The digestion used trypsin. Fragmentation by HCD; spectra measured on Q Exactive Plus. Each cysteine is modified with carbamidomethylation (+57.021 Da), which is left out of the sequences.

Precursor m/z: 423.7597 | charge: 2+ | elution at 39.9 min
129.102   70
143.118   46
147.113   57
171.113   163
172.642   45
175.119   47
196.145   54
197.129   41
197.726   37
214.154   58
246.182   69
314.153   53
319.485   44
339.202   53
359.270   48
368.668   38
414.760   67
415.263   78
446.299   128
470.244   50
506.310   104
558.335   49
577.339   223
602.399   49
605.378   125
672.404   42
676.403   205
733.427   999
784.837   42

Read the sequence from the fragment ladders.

The precursor ion at m/z 423.7597 carries charge 2+, so its neutral mass is 845.505 Da.

y series, read from the C-terminus, starting from water plus a proton (19.018):
y1 147.113: +128.095 = K
y2 246.182: +99.069 = V
y3 359.270: +113.088 = L/I
y4 446.299: +87.029 = S
y5 577.339: +131.040 = M
y6 676.403: +99.064 = V
y7 733.427: +57.024 = G
The gap from the last y ion to the whole peptide (MH+) is 113.09, which corresponds to L/I

The spectrum matches IGVMSLVK, whose calculated mass is 845.504 Da. The ladders do not distinguish L from I.

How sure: 99%
Annotation: 129.10 [y1-H2O], 143.12 [a2], 147.11 [y1], 171.11 [b2], 246.18 [y2], 359.27 [y3], 446.30 [y4], 470.24 [b5-H2O], 577.34 [y5], 676.40 [y6], 733.43 [y7]